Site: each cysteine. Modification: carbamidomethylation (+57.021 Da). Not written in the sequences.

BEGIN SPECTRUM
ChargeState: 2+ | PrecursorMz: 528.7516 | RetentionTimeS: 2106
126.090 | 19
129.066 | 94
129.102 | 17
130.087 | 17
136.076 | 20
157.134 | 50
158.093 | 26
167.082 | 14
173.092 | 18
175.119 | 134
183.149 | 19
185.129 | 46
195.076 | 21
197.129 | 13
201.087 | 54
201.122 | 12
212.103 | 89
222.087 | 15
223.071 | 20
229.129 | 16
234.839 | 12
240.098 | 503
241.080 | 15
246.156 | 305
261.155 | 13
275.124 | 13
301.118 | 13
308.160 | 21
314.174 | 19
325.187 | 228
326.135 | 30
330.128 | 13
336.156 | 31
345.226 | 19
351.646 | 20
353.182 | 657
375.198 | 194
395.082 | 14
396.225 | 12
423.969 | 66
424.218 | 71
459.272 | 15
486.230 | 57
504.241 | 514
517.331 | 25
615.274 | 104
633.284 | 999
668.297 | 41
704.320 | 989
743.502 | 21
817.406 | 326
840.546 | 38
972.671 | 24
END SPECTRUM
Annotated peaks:
  175.12 y1
  246.16 y2
  375.20 y3
  504.24 y4
  633.28 y5
  704.32 y6
  817.41 y7
  240.10 b2
  353.18 b3
  424.22 b4
  158.09 y1-NH3
  229.13 y2-NH3
  486.23 y4-H2O
  615.27 y5-H2O
  222.09 b2-H2O
  223.07 b2-NH3
  336.16 b3-NH3
  212.10 a2
  325.19 a3
  396.23 a4
  157.13 int LA-CO
  173.09 int AE-CO
  185.13 int LA
  201.09 int AE
  330.13 int AEE
Best match: (-17.03)-QQLAEEEAR - firm, 99%
PTMs: cyclisation to pyroglutamate on the N-terminus
Precursor error: +0.3 ppm
Bond coverage: 7 of 8
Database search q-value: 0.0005
Residues whose order the peaks leave open: Q1-Q2

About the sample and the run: The study's record names Homo sapiens and Mus musculus. enzyme=trypsin. Acquired on Q Exactive.